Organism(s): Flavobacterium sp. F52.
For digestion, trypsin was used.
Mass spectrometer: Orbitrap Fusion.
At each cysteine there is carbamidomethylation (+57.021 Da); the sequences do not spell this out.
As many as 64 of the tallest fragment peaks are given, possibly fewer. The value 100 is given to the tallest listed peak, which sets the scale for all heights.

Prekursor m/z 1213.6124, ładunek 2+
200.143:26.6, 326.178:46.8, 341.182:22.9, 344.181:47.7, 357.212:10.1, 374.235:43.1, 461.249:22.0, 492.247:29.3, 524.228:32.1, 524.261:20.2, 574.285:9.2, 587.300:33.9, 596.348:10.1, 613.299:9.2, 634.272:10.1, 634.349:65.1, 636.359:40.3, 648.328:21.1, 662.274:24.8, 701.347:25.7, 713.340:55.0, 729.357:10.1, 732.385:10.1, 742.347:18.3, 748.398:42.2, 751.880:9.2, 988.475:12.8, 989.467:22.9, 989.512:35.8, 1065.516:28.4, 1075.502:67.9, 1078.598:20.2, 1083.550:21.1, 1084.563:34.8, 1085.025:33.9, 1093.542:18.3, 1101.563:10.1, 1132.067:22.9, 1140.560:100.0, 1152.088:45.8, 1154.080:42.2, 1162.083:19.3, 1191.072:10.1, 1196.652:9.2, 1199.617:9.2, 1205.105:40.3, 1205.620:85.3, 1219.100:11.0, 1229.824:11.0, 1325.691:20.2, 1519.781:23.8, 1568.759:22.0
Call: NKTELDTWIETSFLNPYNIK
Posterior probability: 90%
Lower-ranked matches: -
Elemental formula: C111H168N26O35 | Theoretical neutral mass: 2425.2165 Da | Error: -2.6 ppm | Matched intensity: 40% | Measured neutral mass: 2425.210 Da
Marked peaks: 374.235 (y3 +NIK); 634.349 (y5 +PY); 748.398 (y6 +N); 1196.652 (y10); 1325.691 (y11 +E); 701.347 (b6); 988.475 (b8 +TW); 1101.563 (b9 +I); 1140.560 (b19++); 357.212 (y3-NH3); 326.178 (b3-H2O); 1083.550 (b9-H2O); 1075.502 (b18-NH3++); 1132.067 (b19-NH3++); 1205.105 (p-NH3++); 344.181 (int. TEL)